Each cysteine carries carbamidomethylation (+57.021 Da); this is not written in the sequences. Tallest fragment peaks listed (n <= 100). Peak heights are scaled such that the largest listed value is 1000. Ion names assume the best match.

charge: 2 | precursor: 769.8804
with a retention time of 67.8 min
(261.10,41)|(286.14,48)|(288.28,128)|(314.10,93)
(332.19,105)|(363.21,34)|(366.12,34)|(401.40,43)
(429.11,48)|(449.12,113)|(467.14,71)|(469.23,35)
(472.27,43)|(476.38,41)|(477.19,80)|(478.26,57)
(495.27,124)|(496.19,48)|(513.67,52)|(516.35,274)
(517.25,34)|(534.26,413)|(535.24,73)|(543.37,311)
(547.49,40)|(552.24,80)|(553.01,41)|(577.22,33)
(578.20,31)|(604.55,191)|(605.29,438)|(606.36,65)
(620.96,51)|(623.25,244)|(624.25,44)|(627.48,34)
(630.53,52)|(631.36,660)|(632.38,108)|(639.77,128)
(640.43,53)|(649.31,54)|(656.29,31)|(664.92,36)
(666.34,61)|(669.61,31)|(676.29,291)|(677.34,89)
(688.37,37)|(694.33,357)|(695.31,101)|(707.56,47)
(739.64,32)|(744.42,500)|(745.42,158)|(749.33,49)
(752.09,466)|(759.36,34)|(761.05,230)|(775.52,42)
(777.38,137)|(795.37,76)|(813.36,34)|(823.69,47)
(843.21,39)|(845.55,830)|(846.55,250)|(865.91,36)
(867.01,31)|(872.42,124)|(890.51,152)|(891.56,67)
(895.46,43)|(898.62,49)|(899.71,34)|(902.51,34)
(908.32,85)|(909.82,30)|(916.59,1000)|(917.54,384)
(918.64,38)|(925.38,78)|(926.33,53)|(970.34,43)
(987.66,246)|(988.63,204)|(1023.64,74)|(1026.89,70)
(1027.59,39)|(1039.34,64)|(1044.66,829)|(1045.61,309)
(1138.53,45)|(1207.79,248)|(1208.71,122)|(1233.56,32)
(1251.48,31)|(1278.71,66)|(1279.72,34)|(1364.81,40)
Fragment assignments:
288.28 → y2 +LR
401.40 → y3 +L
516.35 → y4 +D
631.36 → y5 +D
744.42 → y6 +L
845.55 → y7 +T
916.59 → y8 +A
987.66 → y9 +A
1044.66 → y10 +G
1207.79 → y11 +Y
604.55 → y11++
1278.71 → y12 +A
639.77 → y12++
261.10 → b2 +EM
332.19 → b3 +A
495.27 → b4 +Y
552.24 → b5 +G
623.25 → b6 +A
694.33 → b7 +A
795.37 → b8 +T
1023.64 → b10 +LD
1138.53 → b11 +D
1364.81 → b13 +LL
898.62 → y8-H2O
1027.59 → y10-NH3
314.10 → b3-H2O
477.19 → b4-H2O
534.26 → b5-H2O
605.29 → b6-H2O
676.29 → b7-H2O
777.38 → b8-H2O
890.51 → b9-H2O
1233.56 → b12-H2O
666.34 → a7
761.05 → precursor-H2O++
496.19 → b4 M+1
517.25 → y4 M+1
535.24 → b5-H2O M+1
606.36 → b6-H2O M+1
624.25 → b6 M+1
632.38 → y5 M+1
677.34 → b7-H2O M+1
695.31 → b7 M+1
745.42 → y6 M+1
846.55 → y7 M+1
891.56 → b9-H2O M+1
899.71 → y8-H2O M+1
917.54 → y8 M+1
1045.61 → y10 M+1
1208.71 → y11 M+1
1279.72 → y12 M+1
Candidate: EMAYGAATLDDLLR
Match confidence: very high, 99%
Next best: n/a
Modifications: none | Formula: C66H107N17O23S | Monoisotopic mass: 1537.7446 Da | Bonds covered: 12 of 13 | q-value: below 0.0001 | Source protein: Aminopeptidase N (L860_00670, A0A9X5R3L7) | Protein positions: 418-431 | Species: Cutibacterium granulosum | Order not fixed by the main ion series: E1-M2

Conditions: The sample is from Cutibacterium granulosum DSM 20700. Proteins were proteolysed with trypsin. Peptides were fragmented with CID and the spectra were recorded on Orbitrap Fusion Lumos. The fragment scans are low resolution (about ±0.5 m/z).